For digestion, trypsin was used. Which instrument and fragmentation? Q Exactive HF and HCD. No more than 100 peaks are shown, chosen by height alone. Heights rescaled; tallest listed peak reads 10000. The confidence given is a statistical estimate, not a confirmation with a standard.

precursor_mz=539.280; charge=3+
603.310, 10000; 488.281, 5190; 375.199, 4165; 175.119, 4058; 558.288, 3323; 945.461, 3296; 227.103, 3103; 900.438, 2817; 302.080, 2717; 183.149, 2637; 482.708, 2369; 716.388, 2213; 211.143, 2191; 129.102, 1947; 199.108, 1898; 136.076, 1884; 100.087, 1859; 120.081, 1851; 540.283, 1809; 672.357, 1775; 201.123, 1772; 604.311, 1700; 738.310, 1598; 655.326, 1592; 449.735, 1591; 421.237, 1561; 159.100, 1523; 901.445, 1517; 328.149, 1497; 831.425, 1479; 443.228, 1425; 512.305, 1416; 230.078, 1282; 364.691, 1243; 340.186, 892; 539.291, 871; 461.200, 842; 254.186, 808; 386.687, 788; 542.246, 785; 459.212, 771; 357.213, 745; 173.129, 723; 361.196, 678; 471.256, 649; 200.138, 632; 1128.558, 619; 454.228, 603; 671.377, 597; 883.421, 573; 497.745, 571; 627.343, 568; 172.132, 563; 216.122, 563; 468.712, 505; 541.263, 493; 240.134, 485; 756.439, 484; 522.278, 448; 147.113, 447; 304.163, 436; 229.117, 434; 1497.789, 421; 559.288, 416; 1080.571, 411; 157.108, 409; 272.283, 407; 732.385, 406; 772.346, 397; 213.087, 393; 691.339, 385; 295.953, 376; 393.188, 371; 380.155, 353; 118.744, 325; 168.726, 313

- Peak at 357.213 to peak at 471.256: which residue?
  Difference 114.043, in line with asparagine (N) (residue mass 114.043).

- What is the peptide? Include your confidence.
  KEVNSLNDLDLAER
Confidence: 99%

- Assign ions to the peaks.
  603.310 (y5), 488.281 (y4), 375.199 (y3), 175.119 (y1), 558.288 (b5), 945.461 (y8), 900.438 (b8), 716.388 (y6), 201.123 (int. SL), 604.311 (y5 iso1), 901.445 (b8 iso1), 831.425 (y7), 230.078 (int. ND), 340.186 (b3-NH3), 357.213 (b3), 173.129 (int. SL-CO), 471.256 (b4), 1128.558 (b10), 454.228 (b4-NH3), 671.377 (b6), 883.421 (b8-NH3), 541.263 (b5-NH3), 240.134 (b2-H2O), 304.163 (y2), 229.117 (int. EV), 559.288 (b5 iso1), 157.108 (y1-H2O)

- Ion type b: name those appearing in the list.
  b3, b4, b5, b6, b8 and b10.

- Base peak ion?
  The ion y5 accounts for m/z 603.310: the last 5 residues (DLAER), charge 1+.

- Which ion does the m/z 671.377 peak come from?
  It is b6 at m/z 671.377: the first 6 residues (KEVNSL), charge 1+.

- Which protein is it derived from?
  HIT domain-containing protein (BSQ49_05440, A0A3S6QP26, Liquorilactobacillus hordei), residues 48 to 61.